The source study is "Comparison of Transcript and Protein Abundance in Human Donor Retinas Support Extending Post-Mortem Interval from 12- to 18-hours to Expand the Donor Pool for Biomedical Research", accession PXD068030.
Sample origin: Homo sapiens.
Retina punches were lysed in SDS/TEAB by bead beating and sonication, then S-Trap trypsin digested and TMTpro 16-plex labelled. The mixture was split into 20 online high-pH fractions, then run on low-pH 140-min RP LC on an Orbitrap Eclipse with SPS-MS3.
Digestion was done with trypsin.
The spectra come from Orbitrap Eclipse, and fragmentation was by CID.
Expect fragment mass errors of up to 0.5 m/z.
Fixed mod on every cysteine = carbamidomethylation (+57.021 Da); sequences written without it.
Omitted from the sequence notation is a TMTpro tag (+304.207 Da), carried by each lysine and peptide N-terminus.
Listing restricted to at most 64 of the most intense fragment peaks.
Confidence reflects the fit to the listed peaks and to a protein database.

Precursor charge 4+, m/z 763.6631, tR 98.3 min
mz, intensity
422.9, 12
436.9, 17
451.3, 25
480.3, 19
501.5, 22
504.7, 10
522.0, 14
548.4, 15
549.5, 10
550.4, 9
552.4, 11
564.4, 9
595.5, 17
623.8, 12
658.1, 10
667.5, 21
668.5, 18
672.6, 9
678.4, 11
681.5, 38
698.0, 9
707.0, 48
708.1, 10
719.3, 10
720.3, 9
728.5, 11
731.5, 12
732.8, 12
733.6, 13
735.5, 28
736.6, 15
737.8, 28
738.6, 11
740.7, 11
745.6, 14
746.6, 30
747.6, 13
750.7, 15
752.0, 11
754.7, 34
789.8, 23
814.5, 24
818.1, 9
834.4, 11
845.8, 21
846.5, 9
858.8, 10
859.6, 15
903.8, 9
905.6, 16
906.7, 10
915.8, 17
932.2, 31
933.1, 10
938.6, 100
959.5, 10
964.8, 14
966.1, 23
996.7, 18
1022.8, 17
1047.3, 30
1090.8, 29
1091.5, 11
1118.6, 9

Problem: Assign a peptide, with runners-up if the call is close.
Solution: LLFGHSTEGDILELVDGHFDTK (99%)

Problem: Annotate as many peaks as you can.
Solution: [(436.9, "b5^2"), (451.3, "y1"), (480.3, "b6^2"), (552.4, "y2"), (595.5, "b8^2"), (667.5, "y3"), (678.4, "b3"), (681.5, "b10^2"), (735.5, "b4"), (736.6, "b4 iso1"), (814.5, "y4"), (903.8, "y13^2"), (915.8, "b14^2"), (932.2, "y14^2"), (959.5, "b6"), (996.7, "y15^2"), (1022.8, "b16^2"), (1047.3, "y16^2"), (1090.8, "y17^2")]

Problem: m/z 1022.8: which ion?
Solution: Peak m/z 1022.8 -> b16^2: the first 16 residues (LLFGHSTEGDILELVD), charge 2+.

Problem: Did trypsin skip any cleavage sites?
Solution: No missed sites.

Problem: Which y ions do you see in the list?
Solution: y1, y2, y3, y4, y13, y14, y15, y16 and y17.